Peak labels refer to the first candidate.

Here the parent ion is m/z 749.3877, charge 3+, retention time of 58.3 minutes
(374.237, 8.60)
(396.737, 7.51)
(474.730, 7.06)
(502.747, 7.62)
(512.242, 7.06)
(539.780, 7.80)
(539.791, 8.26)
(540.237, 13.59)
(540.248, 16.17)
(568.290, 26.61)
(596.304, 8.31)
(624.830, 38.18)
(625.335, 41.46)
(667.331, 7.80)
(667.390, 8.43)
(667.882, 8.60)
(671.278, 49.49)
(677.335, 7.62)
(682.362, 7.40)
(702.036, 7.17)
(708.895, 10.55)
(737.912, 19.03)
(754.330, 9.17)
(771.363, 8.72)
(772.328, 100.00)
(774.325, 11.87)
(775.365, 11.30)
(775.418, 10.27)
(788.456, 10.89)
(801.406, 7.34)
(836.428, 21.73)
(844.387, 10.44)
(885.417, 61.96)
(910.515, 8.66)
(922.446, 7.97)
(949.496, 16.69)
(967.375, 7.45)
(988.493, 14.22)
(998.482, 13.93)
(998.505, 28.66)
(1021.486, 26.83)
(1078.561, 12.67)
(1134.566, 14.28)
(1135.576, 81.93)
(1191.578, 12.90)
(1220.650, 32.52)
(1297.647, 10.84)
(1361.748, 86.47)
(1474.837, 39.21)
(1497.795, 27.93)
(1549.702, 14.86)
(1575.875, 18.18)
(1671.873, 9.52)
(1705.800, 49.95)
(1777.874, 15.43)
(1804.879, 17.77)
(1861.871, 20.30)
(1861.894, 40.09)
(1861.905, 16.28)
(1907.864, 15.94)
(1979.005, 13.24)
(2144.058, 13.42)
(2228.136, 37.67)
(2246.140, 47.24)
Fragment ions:
540.237 y4
671.278 y5 +M
772.328 y6 +T
885.417 y7 +L
998.505 y8 +L
1297.647 y11 +EGL
836.428 b7
949.496 b8 +I
1078.561 b9 +E
539.780 b9^2
1135.576 b10 +G
568.290 b10^2
624.830 b11^2 +L
1361.748 b12 +L
1474.837 b13 +L
737.912 b13^2
1575.875 b14 +T
788.456 b14^2
754.330 y6-H2O
1979.005 y17-NH3
2246.140 prec
625.335 b11^2+i
Shortlist:
1. IHNKDLDIEGLLLTMYDSR, probability 99%
Modified residues: none
Molecular formula: C98H160N26O32S
Mass error: +0.0 ppm
Intensity explained: 55%
Cleavages seen: 9 of 18
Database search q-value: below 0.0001
From protein: ParA family protein (D1631_14660, A0A3M7THP7)
Neutral mass: 2245.141 Da
Order taken from the database: I1-D7, Y16-R19

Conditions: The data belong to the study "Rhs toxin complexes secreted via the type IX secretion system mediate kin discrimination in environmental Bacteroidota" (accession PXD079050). The biological source of the sample is Chryseobacterium nematophagum. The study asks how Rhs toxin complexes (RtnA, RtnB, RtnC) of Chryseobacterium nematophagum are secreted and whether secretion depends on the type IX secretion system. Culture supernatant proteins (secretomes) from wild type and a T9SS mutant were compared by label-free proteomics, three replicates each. The sample: material: culture supernatant (secreted proteins); genotype: wild type; time: overnight culture; extract: TCA precipitation. Protease for the digest: trypsin. The spectra were recorded on timsTOF HT.